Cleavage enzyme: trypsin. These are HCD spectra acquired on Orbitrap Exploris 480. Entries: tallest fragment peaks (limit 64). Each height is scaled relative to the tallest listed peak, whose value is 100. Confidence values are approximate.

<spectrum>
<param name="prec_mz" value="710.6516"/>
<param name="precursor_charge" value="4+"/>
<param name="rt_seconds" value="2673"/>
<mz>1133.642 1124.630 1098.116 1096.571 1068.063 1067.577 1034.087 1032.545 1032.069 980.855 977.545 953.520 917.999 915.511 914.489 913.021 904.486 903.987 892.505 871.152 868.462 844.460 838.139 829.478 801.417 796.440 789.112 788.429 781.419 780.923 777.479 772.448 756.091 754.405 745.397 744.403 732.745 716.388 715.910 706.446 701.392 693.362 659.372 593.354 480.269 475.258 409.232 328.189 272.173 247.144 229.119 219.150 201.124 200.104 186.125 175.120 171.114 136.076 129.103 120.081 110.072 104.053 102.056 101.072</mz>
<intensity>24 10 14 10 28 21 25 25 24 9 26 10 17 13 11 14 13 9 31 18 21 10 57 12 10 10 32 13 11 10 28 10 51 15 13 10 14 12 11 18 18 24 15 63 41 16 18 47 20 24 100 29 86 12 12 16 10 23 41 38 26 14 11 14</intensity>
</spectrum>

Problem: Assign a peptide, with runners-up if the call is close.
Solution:
- DLVFVAQIEHIRAVENLDAILAHPR (99%)

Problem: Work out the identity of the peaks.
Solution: 101.07: imm(Q); 102.06: imm(E); 110.07: imm(H); 120.08: imm(F); 171.11: int(VA); 175.12: y1; 200.10: int(AQ); 201.12: a2; 219.15: int(VF-CO); 229.12: b2; 247.14: int(VF); 272.17: y2; 328.19: b3; 409.23: y3; 475.26: b4; 480.27: y4; 593.35: y5; 701.39: y13-NH3²⁺; 706.45: y6; 756.09: y20³⁺; 777.48: y7; 789.11: y21³⁺; 838.14: y22³⁺; 871.15: y23³⁺; 892.51: y8; 913.02: y16²⁺; 918.00: b16²⁺; 977.55: y17²⁺; 1032.07: b18²⁺; 1034.09: y18²⁺; 1067.58: b19²⁺; 1098.12: y19²⁺; 1124.63: y20-H2O²⁺; 1133.64: y20²⁺

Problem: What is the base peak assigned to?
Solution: Assignment for m/z 229.119: b2, i.e. the first 2 residues (DL), charge 1+.